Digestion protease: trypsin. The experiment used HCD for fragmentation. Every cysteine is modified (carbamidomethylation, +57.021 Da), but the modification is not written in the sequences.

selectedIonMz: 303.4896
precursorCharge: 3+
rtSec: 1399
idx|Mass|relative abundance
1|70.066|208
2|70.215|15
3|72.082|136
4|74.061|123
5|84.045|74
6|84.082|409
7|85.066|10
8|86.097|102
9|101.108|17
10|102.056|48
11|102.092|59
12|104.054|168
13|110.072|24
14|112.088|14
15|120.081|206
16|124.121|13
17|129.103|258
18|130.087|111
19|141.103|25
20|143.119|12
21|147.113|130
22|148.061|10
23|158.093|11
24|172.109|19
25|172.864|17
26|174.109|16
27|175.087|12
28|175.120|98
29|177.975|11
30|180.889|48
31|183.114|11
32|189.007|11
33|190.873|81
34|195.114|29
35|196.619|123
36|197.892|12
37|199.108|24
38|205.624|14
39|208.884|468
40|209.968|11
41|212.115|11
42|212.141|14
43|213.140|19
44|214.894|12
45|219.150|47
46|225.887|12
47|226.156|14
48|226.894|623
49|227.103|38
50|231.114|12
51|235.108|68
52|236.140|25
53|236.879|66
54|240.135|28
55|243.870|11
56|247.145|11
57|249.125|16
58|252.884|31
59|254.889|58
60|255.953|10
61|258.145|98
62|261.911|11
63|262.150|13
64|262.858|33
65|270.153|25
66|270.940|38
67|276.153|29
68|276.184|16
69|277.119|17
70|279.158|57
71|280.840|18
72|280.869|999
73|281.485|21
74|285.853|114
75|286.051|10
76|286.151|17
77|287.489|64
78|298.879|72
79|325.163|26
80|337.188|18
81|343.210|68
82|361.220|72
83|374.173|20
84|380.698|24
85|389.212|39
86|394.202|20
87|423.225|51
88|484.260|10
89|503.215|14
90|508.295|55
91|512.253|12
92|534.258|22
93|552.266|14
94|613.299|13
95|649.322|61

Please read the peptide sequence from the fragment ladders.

Precursor at m/z 303.4896 and 3+, hence neutral mass 907.447 Da.

Start at 19.018 (water plus a proton) and follow the y series from the C-terminus:
y1 147.113: +128.095 = K
y2 276.153: +129.040 = E
y3 423.225: +147.072 = F
y4 552.266: +129.041 = E
y5 649.322: +97.056 = P
Difference between MH+ and the last y ion: 259.13 = maybe K + M; order not shown

The steps fix [259.13]PEFEK, where a mass stands for residues that they leave open.

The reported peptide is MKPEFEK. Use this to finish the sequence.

259.13 Da is MK, whose residues add up to 259.135.
Peptide mass: 907.447 Da (calculated).

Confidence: 99%
Marked peaks:
* 147.113 = y1
* 74.061 = y1 2+
* 276.153 = y2
* 423.225 = y3
* 212.115 = y3 2+
* 552.266 = y4
* 649.322 = y5
* 325.163 = y5 2+
* 389.212 = y6 2+
* 129.103 = y1-H2O
* 130.087 = y1-NH3
* 258.145 = y2-H2O
* 534.258 = y4-H2O
* 380.698 = y6-NH3 2+
* 235.108 = b4-NH3 2+
* 374.173 = internal PEF
* 503.215 = internal PEFE
* 70.066 = P immonium
* 84.045 = E-H2O immonium
* 84.082 = K-NH3 immonium
* 101.108 = K immonium
* 102.056 = E immonium
* 104.054 = M immonium
* 120.081 = F immonium